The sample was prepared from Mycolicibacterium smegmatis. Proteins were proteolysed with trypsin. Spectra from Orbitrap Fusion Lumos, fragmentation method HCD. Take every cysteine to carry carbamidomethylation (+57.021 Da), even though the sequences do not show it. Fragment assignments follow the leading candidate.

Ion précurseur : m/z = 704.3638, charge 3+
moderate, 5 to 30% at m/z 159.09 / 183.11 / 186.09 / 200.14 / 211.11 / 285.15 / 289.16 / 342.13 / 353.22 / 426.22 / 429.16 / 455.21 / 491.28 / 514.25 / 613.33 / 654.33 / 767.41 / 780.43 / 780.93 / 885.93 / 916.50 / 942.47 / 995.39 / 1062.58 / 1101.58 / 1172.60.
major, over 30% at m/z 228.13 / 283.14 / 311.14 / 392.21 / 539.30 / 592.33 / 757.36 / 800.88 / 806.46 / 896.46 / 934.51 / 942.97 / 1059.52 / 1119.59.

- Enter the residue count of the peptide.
  Number of residues: 18.

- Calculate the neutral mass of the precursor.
  Using (m/z − 1.00728) × 3, the mass is 2110.070 Da.

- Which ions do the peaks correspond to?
  * 200.14 = a2
* 211.11 = b2-17
* 228.13 = b2
* 285.15 = int(NLG)
* 289.16 = y2
* 342.13 = int(PDE)
* 426.22 = y3
* 429.16 = int(SPDE)
* 455.21 = int(PDEI)
* 539.30 = y4
* 654.33 = y5
* 757.36 = y12^2+
* 767.41 = y6
* 800.88 = y13^2+
* 885.93 = y15^2+
* 896.46 = y7
* 942.47 = y16^2+
* 942.97 = y16^2+ isotope
* 1059.52 = y8
* 1172.60 = y9

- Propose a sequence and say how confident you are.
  {"INLGLSPDEIYELDLHNR": "99%"}